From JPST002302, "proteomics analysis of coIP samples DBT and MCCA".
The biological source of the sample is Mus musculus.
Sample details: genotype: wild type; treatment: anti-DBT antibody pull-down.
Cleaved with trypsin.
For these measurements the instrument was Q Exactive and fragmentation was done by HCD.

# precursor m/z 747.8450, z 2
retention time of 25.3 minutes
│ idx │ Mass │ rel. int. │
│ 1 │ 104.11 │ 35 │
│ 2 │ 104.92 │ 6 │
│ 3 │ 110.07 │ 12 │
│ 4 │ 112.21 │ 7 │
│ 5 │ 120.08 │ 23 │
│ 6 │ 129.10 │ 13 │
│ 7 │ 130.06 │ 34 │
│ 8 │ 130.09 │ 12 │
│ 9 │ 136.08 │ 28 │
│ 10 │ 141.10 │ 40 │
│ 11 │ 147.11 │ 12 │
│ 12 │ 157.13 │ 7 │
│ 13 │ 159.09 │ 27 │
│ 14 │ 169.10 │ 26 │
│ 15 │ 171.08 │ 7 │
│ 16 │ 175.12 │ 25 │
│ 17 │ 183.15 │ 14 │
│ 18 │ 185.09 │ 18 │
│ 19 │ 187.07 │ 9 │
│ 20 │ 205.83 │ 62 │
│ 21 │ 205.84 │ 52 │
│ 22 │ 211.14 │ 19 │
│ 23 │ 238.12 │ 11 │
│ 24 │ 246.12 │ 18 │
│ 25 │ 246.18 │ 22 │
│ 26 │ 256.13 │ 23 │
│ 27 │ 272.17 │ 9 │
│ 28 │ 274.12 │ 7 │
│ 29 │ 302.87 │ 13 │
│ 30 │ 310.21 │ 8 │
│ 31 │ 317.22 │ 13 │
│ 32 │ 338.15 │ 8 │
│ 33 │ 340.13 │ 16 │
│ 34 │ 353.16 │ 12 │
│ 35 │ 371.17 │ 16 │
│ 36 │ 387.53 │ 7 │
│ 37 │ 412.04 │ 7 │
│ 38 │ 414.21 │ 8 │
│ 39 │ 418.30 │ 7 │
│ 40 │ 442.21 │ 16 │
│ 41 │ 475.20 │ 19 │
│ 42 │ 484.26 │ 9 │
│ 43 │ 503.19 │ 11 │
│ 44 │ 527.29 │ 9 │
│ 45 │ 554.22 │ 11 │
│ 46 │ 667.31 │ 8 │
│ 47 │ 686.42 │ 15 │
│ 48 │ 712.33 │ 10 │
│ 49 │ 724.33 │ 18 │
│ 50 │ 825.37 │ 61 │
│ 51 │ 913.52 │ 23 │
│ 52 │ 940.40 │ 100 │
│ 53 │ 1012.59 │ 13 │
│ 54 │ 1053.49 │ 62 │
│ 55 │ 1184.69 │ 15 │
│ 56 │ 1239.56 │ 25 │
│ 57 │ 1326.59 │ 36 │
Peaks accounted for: 175.12: y(1)+ +R | 338.15: y(2)+ +M(diox) | 554.22: y(4)+ +SE | 667.31: y(5)+ +L | 724.33: y(6)+ +G | 825.37: y(7)+ +T | 940.40: y(8)+ +D | 1053.49: y(9)+ +I | 1239.56: y(10)+ +W | 1326.59: y(11)+ +S | 712.33: y(12)++ +P | 169.10: b(2)+ +AP | 256.13: b(3)+ +S | 442.21: b(4)+ +W | 238.12: b(3)-H2O+ | 141.10: a(2)+ | 414.21: a(4)+ | 185.09: int. PS | 246.12: int. SW-CO | 274.12: int. SW | 353.16: int. PSW-H2O | 371.17: int. PSW | 484.26: int. PSWI | 159.09: immonium W
Plausible peptides:
  APSWIDTGLSEM(diox)R (90%)
Modifications: dioxidation on M12
Calculated monoisotopic mass: 1493.6820 Da
Error: -4.4 ppm
Bond coverage: 11 of 12
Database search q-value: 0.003
From protein: Alpha-crystallin B chain (Cryab, P23927)
Residues whose order the peaks leave open: S10-E11